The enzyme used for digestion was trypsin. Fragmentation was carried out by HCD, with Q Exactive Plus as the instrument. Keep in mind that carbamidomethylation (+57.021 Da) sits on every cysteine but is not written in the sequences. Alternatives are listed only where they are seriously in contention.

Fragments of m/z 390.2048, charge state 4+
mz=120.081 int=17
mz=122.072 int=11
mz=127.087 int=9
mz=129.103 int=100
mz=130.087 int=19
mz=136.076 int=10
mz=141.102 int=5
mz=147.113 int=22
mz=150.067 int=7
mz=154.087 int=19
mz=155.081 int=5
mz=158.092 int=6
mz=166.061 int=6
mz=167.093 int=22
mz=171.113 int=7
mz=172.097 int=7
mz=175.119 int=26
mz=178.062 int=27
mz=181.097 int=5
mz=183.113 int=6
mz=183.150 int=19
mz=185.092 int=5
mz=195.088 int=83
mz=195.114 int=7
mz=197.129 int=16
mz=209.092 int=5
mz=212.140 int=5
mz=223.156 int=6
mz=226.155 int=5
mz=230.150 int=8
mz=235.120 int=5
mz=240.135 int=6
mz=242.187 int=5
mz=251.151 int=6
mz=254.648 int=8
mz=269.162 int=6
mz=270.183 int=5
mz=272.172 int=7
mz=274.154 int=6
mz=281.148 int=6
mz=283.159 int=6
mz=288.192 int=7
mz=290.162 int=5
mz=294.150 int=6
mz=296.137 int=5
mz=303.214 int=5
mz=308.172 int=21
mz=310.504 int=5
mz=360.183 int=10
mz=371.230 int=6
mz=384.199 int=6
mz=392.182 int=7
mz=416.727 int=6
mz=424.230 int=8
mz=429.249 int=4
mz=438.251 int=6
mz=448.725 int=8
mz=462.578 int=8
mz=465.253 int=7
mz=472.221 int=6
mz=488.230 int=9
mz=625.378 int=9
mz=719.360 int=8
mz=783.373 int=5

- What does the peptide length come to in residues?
  The peptide has 14 residues.

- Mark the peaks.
  y1-H2O: 129.103
y1-NH3: 130.087
y1: 147.113
a2: 167.093
b2: 195.088
y2-CH4SO: 230.150
b5-H2O^2: 274.154
b5^2: 283.159
b3-H2O: 290.162
y2: 294.150
int GTH: 296.137
b3: 308.172
y7-CH4SO^2: 360.183
int IKE: 371.230
y7^2: 392.182
y8-CH4SO^2: 416.727
y4-CH4SO: 424.230
y8^2: 448.725
y4: 488.230
y7-CH4SO: 719.360

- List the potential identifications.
  1. GHIKEPLGTHGHM(ox)K (confident)

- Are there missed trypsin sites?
  n = 1; after K4.